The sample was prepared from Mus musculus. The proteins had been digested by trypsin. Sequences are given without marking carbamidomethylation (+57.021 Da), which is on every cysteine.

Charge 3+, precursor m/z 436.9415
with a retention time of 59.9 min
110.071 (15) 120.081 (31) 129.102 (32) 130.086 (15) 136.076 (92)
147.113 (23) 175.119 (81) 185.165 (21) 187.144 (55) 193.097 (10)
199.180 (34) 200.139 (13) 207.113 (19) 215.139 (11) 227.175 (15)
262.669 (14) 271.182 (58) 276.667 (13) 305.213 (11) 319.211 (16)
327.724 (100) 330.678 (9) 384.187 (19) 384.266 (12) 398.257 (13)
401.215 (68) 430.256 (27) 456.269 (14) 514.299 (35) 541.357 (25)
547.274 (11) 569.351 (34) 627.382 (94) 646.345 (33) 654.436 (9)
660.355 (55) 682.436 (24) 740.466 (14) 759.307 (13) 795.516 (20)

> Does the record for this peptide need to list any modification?
No, there is none to report.

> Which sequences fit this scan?
RKGNIILIPER (0.99)

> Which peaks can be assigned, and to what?
y(1) 175.119
b(5)-17^2 276.667
y(3)-17 384.187
y(3) 401.215
b(4) 456.269
y(4) 514.299
a(5) 541.357
b(5) 569.351
y(5) 627.382
a(6) 654.436
b(6) 682.436
y(6) 740.466
b(7) 795.516

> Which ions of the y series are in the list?
y1, y3, y4, y5 and y6.

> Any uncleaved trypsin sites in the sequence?
Total missed: 2 (after R1 and K2).